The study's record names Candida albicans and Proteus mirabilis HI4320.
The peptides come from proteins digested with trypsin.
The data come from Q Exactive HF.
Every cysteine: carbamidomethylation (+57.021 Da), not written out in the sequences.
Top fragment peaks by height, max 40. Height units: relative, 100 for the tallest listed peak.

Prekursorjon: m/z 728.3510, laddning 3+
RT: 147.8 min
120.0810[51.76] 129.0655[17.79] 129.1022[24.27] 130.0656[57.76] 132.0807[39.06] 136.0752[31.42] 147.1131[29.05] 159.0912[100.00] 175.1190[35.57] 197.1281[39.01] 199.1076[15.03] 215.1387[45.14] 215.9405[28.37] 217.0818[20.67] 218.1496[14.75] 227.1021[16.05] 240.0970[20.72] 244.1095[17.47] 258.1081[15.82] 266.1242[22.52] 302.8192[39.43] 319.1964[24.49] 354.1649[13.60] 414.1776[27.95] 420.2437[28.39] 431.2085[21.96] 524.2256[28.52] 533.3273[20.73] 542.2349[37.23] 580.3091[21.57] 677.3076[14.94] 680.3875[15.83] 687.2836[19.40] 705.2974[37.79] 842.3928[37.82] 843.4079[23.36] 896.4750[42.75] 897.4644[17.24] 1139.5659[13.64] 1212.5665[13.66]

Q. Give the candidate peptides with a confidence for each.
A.
* EFHQYPEIGWSEFLTTAK: 0.99

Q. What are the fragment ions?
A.
* 147.1131 = y1+
* 218.1496 = y2+
* 319.1964 = y3+
* 420.2437 = y4+
* 533.3273 = y5+
* 896.4750 = y8+
* 1139.5659 = y10+
* 414.1776 = b3+
* 542.2349 = b4+
* 705.2974 = b5+
* 129.1022 = y1-H2O+
* 524.2256 = b4-H2O+
* 687.2836 = b5-H2O+
* 677.3076 = a5+
* 197.1281 = int LT-H2O
* 199.1076 = int PE-CO
* 215.1387 = int LT
* 217.0818 = int SE
* 227.1021 = int PE
* 244.1095 = int GW
* 266.1242 = int HQ
* 120.0810 = immonium F
* 136.0752 = immonium Y
* 159.0912 = immonium W

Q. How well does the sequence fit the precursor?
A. The theoretical m/z is 728.3530, which gives an error of -2.7 ppm.